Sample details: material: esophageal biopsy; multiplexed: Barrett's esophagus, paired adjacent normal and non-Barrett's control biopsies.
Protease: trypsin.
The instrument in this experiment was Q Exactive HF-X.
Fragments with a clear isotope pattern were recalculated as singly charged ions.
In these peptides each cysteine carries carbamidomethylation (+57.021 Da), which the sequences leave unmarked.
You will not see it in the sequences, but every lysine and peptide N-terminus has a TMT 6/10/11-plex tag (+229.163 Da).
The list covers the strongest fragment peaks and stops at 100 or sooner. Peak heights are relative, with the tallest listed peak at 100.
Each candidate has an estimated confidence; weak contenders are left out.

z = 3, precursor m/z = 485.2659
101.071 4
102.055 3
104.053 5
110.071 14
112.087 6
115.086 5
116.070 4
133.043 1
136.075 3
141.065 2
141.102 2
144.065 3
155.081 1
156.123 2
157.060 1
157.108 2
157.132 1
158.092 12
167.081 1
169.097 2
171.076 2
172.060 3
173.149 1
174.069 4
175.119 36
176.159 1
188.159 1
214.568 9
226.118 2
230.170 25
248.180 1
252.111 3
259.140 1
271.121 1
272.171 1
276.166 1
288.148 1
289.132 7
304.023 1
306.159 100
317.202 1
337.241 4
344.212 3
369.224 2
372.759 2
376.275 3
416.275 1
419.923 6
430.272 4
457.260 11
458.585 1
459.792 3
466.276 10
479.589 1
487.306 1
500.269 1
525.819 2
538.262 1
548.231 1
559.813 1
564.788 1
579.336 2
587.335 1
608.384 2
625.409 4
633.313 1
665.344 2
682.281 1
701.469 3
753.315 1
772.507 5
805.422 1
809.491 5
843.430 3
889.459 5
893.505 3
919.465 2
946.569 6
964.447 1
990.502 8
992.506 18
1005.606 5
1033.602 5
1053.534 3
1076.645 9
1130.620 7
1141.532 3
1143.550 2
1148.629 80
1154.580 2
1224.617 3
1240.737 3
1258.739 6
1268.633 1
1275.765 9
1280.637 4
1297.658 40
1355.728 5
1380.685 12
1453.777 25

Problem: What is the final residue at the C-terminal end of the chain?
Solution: Arginine, R.

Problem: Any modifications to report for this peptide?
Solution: No.

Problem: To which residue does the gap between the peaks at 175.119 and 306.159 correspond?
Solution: Observed 131.040, residue mass 131.040, matched to methionine (M).

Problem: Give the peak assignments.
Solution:
  175.119 y1+ +R
  306.159 y2+ +M
  682.281 y6+
  753.315 y7+ +A
  344.212 b1+ +N
  701.469 b2+ +K
  772.507 b3+ +A
  430.272 b4++ +S
  946.569 b5+ +S
  1033.602 b6+ +S
  1148.629 b7+ +D
  157.108 y1-H2O+
  158.092 y1-NH3+
  288.148 y2-H2O+
  289.132 y2-NH3+
  1130.620 b7-H2O+
  1005.606 a6+
  479.589 precursor-NH3+++
  1453.777 precursor+
  104.053 Imm-M
  112.087 Imm-R-NH3
  230.170 tag ion

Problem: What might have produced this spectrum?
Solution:
  NKASSSDMR, 0.99

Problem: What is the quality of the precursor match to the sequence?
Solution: The deviation from the calculated m/z of 485.2660 is -0.1 ppm.

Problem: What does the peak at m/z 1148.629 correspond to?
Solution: mz=1148.629; ion=b7+; description=the first 7 residues (NKASSSD), charge 1+

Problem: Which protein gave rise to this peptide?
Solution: Utrophin (UTRN, P46939), residues 2295 to 2303.